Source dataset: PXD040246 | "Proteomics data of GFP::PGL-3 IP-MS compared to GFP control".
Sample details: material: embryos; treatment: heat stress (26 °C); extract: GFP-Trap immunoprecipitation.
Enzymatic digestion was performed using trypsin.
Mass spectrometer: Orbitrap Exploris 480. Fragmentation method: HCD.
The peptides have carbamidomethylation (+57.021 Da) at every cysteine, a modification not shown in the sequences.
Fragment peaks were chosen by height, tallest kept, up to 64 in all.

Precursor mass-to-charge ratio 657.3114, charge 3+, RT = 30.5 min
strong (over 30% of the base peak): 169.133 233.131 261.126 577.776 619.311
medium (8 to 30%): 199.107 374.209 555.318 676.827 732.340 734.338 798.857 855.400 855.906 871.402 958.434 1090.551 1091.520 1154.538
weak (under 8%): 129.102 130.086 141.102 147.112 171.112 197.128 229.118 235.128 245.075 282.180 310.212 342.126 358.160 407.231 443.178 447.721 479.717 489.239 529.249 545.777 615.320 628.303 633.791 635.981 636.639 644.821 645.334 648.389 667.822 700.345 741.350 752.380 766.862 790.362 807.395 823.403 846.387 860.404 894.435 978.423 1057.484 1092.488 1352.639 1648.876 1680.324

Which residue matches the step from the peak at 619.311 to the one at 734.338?
Delta = 115.027; match: aspartate (D) (residue mass 115.027).

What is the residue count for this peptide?
17 amino acid residues.

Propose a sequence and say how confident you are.
1. M[+15.9949]IIDEPTPVSHDPDM[+15.9949]IK: 0.99

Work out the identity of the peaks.
| m/z | ion |
|---|---|
| 129.102 | y1-H2O |
| 130.086 | y1-NH3 |
| 147.112 | y1 |
| 171.112 | int(PT-CO) |
| 197.128 | b2-CH4SO |
| 199.107 | int(PT) |
| 229.118 | int(ID) |
| 233.131 | a2 |
| 245.075 | int(DE) |
| 261.126 | b2 |
| 310.212 | b3-CH4SO |
| 342.126 | int(DEP) |
| 358.160 | int(IDE) |
| 374.209 | b3 |
| 407.231 | y3 |
| 443.178 | int(DEPT) |
| 447.721 | y8-CH4SO++ |
| 479.717 | y8++ |
| 489.239 | b4 |
| 529.249 | y9++ |
| 545.777 | y10-CH4SO++ |
| 577.776 | y10++ |
| 619.311 | y5 |
| 628.303 | y11++ |
| 635.981 | precursor-CH4SO+++ |
| 667.822 | y12-H2O++ |
| 676.827 | y12++ |
| 732.340 | y13-H2O++ |
| 734.338 | y6 |
| 741.350 | y13++ |
| 752.380 | b7-CH4SO |
| 766.862 | y14-CH4SO++ |
| 790.362 | y14-NH3++ |
| 798.857 | y14++ |
| 807.395 | y7-CH4SO |
| 823.403 | y15-CH4SO++ |
| 846.387 | y15-H2O++ |
| 855.400 | y15++ |
| 855.906 | y15++ isotope |
| 871.402 | y7 |
| 958.434 | y8 |
| 1057.484 | y9 |
| 1090.551 | y10-CH4SO |
| 1154.538 | y10 |
| 1352.639 | y12 |

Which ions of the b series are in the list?
b2, b3 and b4.

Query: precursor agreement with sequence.
The calculated m/z is 657.3130, so the error is -2.5 ppm.

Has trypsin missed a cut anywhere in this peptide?
Missed sites: 0.